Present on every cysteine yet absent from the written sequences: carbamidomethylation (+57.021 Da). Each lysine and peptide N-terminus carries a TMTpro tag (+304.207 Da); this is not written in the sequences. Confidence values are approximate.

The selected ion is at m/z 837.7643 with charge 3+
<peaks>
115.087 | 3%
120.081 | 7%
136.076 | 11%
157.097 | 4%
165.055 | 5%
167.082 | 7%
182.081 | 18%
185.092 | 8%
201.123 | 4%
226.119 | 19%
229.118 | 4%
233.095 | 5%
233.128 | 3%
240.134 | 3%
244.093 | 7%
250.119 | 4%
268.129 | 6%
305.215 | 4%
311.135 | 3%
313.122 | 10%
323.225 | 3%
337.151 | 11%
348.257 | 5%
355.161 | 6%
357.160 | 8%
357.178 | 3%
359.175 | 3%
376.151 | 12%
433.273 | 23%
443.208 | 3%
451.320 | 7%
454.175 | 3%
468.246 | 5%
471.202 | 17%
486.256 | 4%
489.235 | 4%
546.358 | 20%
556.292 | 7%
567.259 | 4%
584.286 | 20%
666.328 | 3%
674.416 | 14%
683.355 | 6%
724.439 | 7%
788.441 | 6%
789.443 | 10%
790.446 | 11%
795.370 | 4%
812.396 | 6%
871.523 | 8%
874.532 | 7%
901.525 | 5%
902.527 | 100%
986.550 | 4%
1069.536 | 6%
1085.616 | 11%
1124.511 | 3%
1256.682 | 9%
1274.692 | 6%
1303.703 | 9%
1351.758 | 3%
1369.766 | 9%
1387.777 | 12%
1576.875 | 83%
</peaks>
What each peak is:
182.081  y1 +Y
313.122  y2 +M
1124.511  y9
433.273  b1 +Q
546.358  b2 +I
674.416  b3 +Q
789.443  b4 +D
902.527  b5 +L
1274.692  b9
1387.777  b10 +L
1256.682  b9-H2O
1369.766  b10-H2O
874.532  a5
357.160  int PQM
357.178  int IQD
359.175  int MNL
471.202  int PQMN
486.256  int PSTSL
584.286  int PQMNL
683.355  int PQMNLV
136.076  imm(Y)
305.215  cleaved tag
Top hit: QIQDLPSTSLPQMNLVEMY
Reliability: 0.99
PTMs: only the fixed ones | Elemental formula: C104[13C]7H180N24[15N]2O35S2 | Theoretical neutral mass: 2510.2721 Da | Intensity explained: 49% | Backbone bonds with an ion: 9 of 18 | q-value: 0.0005 | Protein match: Choline/ethanolamine kinase (Chkb, O54783) | Taxon: Rattus norvegicus | Precursor neutral mass: 2510.271 Da | Specificity: one end was not made by the enzyme

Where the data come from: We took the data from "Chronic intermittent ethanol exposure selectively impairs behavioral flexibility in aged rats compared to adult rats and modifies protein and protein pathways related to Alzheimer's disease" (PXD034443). The sample material stems from Rattus norvegicus. Experimental condition: material: hippocampus; time: aged (70 weeks old at start); tmt mix: ethanol gavage and water gavage rats; fraction: 1. Digestion of the proteins employed trypsin. The instrument used was Q Exactive HF.